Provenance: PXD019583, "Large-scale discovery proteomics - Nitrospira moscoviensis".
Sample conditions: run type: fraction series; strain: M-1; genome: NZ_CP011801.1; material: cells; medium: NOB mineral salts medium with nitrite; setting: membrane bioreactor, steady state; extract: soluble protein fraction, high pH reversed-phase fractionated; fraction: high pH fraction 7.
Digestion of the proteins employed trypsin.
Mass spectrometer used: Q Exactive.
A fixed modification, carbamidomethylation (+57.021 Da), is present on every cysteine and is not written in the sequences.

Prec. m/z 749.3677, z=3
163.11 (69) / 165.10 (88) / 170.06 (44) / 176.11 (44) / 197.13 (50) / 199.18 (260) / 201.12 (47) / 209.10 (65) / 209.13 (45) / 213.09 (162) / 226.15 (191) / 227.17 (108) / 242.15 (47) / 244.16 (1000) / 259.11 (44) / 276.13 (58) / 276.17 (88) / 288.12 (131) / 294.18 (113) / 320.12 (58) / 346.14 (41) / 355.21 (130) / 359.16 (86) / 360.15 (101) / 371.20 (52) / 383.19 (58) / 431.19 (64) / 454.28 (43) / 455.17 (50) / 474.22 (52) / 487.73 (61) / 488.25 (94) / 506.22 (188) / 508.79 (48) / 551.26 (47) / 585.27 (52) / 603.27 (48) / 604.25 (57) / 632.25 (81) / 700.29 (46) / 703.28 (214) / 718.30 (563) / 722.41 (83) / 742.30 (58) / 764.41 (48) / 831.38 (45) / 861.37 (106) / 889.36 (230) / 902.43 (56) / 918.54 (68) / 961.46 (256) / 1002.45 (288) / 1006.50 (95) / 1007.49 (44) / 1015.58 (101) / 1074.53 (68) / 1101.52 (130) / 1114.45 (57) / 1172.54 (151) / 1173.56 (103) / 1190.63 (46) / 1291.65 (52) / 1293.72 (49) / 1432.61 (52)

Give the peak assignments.
244.16 -> y2+, 718.30 -> internal PDFKDD, 1002.45 -> b8+, 961.46 -> y8+, 889.36 -> b7+, 703.28 -> b6+, 226.15 -> y2-H2O+, 506.22 -> internal DFKD, 1172.54 -> b10+, 1101.52 -> b9+, 360.15 -> internal PDF, 488.25 -> internal PDFK, 359.16 -> internal KDD, 632.25 -> b5+, 1074.53 -> y9+, 604.25 -> a5+, 371.20 -> internal AWI, 474.22 -> y4+, 603.27 -> internal PDFKD, 551.26 -> b9++, 346.14 -> b3-H2O+

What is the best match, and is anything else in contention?
FTDMHAWIVALPDFKDDPK - secure

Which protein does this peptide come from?
Iron-sulfur cluster assembly protein IscX (iscX, A0A0K2GIC7), residues 29 to 47.